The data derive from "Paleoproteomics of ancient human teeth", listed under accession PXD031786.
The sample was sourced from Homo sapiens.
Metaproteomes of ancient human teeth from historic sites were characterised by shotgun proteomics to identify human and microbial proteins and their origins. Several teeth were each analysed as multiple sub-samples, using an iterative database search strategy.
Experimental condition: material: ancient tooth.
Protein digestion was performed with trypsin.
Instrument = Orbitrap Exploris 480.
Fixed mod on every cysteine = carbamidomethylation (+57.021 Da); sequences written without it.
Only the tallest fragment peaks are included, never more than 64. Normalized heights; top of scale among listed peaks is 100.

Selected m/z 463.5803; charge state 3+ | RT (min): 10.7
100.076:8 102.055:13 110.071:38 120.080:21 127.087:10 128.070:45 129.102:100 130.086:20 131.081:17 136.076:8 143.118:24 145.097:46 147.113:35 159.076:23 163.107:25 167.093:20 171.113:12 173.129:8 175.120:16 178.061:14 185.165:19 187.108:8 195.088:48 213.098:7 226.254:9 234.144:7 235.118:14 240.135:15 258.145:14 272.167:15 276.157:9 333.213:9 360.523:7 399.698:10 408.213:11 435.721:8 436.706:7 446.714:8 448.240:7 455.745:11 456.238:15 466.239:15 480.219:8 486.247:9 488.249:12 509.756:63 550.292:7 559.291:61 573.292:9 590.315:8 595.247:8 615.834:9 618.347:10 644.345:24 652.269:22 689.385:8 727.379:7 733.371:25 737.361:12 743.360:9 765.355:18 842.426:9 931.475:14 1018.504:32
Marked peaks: 102.06 [E immonium] | 110.07 [H immonium] | 120.08 [F immonium] | 129.10 [y1-H2O] | 130.09 [y1-NH3] | 131.08 [a2] | 147.11 [y1] | 159.08 [b2] | 258.15 [y2-H2O] | 276.16 [y2] | 466.24 [y8++] | 509.76 [y9++] | 550.29 [y10-H2O++] | 559.29 [y10++] | 615.83 [y11++] | 644.35 [y12++] | 727.38 [y6] | 931.48 [y8] | 1018.50 [y9]
Matches:
1. TGIVSGFGRTHEK (prob. 0.99)
Modifications: none
Elemental formula: C60H97N19O19
Intensity explained: 45%
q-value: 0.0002
Neutral mass: 1387.719 Da